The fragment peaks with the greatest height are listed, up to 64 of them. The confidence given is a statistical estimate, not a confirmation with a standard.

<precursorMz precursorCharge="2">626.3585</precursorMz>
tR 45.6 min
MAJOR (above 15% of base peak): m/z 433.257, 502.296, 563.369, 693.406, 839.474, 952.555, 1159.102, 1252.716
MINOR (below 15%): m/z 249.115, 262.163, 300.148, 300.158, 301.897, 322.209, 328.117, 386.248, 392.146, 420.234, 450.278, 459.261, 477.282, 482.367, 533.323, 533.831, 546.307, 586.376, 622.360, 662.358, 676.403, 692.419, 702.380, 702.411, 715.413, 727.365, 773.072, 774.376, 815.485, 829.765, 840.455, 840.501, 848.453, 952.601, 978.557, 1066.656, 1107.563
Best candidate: DALLFEIFKR (0.99)
Modified residues: none | Formula: C60H94N14O15 | Error: +0.1 ppm | Matched intensity: 37% | Bond coverage: 6 of 9 | Organism: Caulobacter vibrioides | Measured neutral mass: 1250.702 Da | Residues whose order the peaks leave open: D1-A2, F8-R10
Ion assignments: 450.278 is y3; 563.369 is y4; 692.419 is y5; 839.474 is y6; 420.234 is y6++; 952.555 is y7; 533.323 is y8++; 300.158 is b3; 433.257 is y3-NH3

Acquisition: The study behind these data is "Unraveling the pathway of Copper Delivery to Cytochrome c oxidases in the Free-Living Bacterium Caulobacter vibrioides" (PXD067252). Sample origin: Caulobacter vibrioides NA1000. Sample conditions: strain: NA1000; material: whole cells. Enzymatic digestion was performed using trypsin. The mass spectrometer used for acquisition was timsTOF Pro.